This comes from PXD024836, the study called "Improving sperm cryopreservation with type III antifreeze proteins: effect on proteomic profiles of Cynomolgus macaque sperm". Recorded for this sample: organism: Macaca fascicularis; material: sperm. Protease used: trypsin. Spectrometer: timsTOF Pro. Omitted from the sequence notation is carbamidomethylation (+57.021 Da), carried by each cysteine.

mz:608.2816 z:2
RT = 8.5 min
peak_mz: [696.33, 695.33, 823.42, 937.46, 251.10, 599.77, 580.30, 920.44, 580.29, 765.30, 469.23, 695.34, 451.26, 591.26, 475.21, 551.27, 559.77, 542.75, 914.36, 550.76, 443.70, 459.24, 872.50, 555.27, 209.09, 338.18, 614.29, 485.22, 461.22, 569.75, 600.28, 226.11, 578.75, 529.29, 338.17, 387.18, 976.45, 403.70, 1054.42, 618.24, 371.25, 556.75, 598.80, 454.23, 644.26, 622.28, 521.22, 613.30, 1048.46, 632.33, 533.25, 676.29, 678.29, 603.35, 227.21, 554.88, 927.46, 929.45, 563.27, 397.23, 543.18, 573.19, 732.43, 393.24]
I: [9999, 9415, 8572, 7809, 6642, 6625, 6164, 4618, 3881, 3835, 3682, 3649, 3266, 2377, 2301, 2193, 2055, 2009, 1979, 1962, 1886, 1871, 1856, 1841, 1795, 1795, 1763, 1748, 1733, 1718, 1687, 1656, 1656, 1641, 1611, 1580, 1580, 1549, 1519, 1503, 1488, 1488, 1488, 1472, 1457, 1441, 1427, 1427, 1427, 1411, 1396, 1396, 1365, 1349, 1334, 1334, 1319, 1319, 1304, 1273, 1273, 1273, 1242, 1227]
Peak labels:
| m/z | ion |
|---|---|
| 338.18 | y2 |
| 451.26 | y3 |
| 580.30 | y4 |
| 695.33 | y5 |
| 823.42 | y6 |
| 937.46 | y7 |
| 469.23 | y7++ |
| 550.76 | y8++ |
| 765.30 | b6 |
| 521.22 | b8++ |
| 563.27 | y4-NH3 |
| 678.29 | y5-NH3 |
| 403.70 | y6-NH3++ |
| 920.44 | y7-NH3 |
| 618.24 | b5-H2O |
| 251.10 | a2 |
| 599.77 | precursor-NH3++ |
| 551.27 | y8++ isotope |
What it could be:
  DYNKDEIYR (99%)
Mods: none; Theoretical neutral mass: 1214.5568 Da; Precursor mass error: -6.7 ppm; Cleavages seen: 8 of 8; Order not fixed by the main ion series: none